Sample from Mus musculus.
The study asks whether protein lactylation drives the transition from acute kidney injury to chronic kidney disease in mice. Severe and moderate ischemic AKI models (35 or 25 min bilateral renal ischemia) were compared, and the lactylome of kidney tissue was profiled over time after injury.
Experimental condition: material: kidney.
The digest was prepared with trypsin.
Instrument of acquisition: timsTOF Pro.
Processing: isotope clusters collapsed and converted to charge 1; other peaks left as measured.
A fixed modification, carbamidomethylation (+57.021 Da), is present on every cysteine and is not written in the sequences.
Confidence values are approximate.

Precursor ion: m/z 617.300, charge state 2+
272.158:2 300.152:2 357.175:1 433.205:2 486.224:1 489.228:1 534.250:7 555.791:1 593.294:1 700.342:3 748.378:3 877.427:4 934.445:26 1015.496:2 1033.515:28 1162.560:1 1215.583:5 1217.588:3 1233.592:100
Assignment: AEVGEK(+86.04)TEER 0.90
Modifications: hydroxyisobutyrylation on K6 | Chemical formula: C50H84N14O22 | Backbone bonds with an ion: 7 of 9 | Organism: Mus musculus | Measured neutral mass: 1232.585 Da
Ion assignments: a3 272.158, b3 300.152, b4 357.175, y3 433.205, b5 486.224, y4 534.250, b6 700.342, y5 748.378, y6 877.427, y7 934.445, y8-H2O 1015.496, y8 1033.515, y9 1162.560, parent 1233.592